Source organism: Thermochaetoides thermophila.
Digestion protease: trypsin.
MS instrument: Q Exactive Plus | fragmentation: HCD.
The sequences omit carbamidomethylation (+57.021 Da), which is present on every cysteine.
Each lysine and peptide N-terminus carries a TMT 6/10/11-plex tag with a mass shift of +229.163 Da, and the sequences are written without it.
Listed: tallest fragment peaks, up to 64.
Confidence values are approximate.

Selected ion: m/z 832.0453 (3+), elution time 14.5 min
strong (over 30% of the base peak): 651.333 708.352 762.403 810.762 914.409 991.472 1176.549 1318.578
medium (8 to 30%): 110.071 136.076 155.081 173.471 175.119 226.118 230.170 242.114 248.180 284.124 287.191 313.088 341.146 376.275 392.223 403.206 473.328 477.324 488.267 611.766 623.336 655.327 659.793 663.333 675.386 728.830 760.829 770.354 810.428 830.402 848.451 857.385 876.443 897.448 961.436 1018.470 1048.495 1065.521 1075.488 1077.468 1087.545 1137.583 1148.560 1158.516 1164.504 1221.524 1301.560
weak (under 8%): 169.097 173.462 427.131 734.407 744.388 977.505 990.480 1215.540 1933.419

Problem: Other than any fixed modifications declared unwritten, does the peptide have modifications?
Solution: No reportable modification.

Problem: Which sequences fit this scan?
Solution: GGSGYGPADGQPGSYGSDNTQHR
Reliability: firm
Could also be: none close

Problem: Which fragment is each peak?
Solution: 110.071 (immonium H) | 136.076 (immonium Y) | 155.081 (int GP) | 169.097 (int PA) | 175.119 (y1) | 226.118 (int QP) | 230.170 (tag ion) | 242.114 (int PGS) | 284.124 (int PAD) | 287.191 (b1) | 341.146 (int GPAD) | 488.267 (b4) | 623.336 (a5) | 651.333 (b5) | 655.327 (y5) | 659.793 (y12++) | 708.352 (b6) | 770.354 (y6) | 848.451 (a8) | 857.385 (y7) | 876.443 (b8) | 914.409 (y8) | 991.472 (b9) | 1048.495 (b10) | 1077.468 (y9) | 1148.560 (a11) | 1164.504 (y10) | 1176.549 (b11) | 1221.524 (y11) | 1301.560 (y12-NH3) | 1318.578 (y12)

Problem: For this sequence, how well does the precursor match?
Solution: Against the calculated m/z of 832.0442, the error is +1.3 ppm.

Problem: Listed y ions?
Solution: y1, y5, y6, y7, y8, y9, y10, y11 and y12.

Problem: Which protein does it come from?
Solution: Putative GTPase-activating protein (CTHT_0009520, G0S0C4, Chaetomium thermophilum), residues 549 to 571.

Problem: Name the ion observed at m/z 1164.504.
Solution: m/z 1164.504: y10, the last 10 residues (SYGSDNTQHR), charge 1+.